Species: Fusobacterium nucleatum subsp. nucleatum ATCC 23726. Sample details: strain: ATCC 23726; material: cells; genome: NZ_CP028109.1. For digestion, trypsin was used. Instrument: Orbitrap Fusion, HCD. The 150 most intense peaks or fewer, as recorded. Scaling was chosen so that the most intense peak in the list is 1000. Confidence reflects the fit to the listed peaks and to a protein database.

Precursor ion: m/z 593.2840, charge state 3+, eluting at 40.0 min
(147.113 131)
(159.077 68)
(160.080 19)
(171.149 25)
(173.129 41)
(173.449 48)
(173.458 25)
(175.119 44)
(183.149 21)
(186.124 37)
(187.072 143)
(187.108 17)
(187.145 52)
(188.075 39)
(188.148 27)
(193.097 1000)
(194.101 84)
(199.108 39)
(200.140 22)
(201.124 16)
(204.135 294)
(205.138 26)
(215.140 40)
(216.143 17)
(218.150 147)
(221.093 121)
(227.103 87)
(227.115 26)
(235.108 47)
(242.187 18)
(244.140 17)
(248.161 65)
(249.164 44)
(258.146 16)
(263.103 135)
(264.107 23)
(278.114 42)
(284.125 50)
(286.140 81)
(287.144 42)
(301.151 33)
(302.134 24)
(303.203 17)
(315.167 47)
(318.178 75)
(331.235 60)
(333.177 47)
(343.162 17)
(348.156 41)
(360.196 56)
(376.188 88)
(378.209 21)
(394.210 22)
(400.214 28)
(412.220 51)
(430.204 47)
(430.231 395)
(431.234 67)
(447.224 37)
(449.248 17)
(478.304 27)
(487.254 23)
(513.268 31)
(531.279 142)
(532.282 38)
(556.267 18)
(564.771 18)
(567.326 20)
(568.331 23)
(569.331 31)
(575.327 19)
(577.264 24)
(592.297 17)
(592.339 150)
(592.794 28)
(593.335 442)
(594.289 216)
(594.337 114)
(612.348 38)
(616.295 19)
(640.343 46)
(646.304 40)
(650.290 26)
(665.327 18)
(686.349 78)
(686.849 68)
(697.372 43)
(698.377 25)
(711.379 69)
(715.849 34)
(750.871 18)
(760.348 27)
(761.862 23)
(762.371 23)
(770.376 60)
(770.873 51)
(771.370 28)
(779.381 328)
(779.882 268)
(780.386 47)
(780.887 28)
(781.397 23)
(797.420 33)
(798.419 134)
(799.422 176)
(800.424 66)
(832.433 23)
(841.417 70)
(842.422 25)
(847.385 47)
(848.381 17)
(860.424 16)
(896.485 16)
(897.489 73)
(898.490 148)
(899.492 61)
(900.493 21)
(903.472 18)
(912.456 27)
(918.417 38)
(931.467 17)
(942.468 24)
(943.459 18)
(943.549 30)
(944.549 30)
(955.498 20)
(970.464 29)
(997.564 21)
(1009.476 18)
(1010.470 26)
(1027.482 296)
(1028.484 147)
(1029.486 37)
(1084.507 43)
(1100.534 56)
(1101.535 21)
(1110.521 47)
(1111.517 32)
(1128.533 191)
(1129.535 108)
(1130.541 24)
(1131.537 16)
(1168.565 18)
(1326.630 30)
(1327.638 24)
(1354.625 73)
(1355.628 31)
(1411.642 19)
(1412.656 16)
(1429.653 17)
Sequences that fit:
- GYGESRPIASNDTPEGK (99%)
Formula: C74H116N22O29
Intensity explained: 45%
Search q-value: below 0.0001
Protein's organism: Fusobacterium nucleatum
Order taken from the database: G1-Y2, S5-R6, P7-I8
Peak identities:
147.113 → y1
159.077 → internal AS
160.080 → internal AS M+1
186.124 → y2-H2O
187.072 → internal GE
187.108 → y2-NH3
188.075 → internal GE M+1
193.097 → a2
194.101 → a2 M+1
199.108 → internal TP
204.135 → y2
205.138 → y2 M+1
221.093 → b2
227.103 → internal PE
244.140 → internal SR
278.114 → b3
284.125 → internal PEG
315.167 → y3-H2O
333.177 → y3
412.220 → y4-H2O
430.204 → internal GESR
430.231 → y4
431.234 → y4 M+1
513.268 → y5-H2O
531.279 → y5
532.282 → y5 M+1
556.267 → y11-NH3^2
646.304 → y6
650.290 → b6
686.349 → y13^2
686.849 → y13^2 M+1
750.871 → y14^2
760.348 → y7
770.376 → y15-H2O^2
770.873 → y15-H2O^2 M+1
771.370 → y15-H2O^2 M+2
779.381 → y15^2
779.882 → y15^2 M+1
780.386 → y15^2 M+2
780.887 → y15^2 M+3
832.433 → a8
847.385 → y8
848.381 → y8 M+1
860.424 → b8
903.472 → a9
918.417 → y9
931.467 → b9